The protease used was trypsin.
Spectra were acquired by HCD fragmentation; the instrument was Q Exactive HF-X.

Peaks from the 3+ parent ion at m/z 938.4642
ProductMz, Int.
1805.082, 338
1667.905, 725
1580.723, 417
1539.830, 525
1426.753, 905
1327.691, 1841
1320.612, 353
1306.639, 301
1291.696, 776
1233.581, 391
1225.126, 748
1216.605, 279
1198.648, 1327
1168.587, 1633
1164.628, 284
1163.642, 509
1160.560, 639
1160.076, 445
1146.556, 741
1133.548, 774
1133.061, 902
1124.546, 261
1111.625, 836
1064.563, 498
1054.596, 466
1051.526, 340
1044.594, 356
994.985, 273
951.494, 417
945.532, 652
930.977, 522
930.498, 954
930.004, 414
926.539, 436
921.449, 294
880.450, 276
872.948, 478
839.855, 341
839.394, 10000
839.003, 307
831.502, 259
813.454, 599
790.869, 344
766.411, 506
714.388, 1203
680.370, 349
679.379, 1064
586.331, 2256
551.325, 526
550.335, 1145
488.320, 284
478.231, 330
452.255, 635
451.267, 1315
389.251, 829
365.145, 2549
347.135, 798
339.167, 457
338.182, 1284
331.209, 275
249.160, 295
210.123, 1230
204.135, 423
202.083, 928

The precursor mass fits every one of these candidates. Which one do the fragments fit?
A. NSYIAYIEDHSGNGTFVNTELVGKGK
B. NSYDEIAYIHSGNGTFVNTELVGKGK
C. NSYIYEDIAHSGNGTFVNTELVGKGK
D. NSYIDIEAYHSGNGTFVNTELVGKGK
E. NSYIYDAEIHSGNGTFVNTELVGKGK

A, namely NSYIAYIEDHSGNGTFVNTELVGKGK. The b and y ions that match come to 16 for A, 11 for B, 13 for C, 13 for D and 13 for E.

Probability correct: 99%
Interpreted peaks: 202.083 b2; 204.135 y2; 347.135 b3-18; 365.145 b3; 389.251 y4; 478.231 b4; 488.320 y5; 831.502 y8; 872.948 y17^2+; 921.449 y18-18^2+; 945.532 y9; 994.985 y19^2+; 1044.594 y10; 1051.526 y20^2+; 1124.546 y21-17^2+; 1133.061 y21^2+; 1160.076 y22-17^2+; 1168.587 y22^2+; 1216.605 y23-17^2+; 1225.126 y23^2+; 1306.639 y24^2+
Likely co-fragmented peptide: LSPPYSSPQEFAQDVGR, 2+, precursor 939.45. Ions: 331.209 y3; 1146.556 y10; 1233.581 b11; 1320.612 y12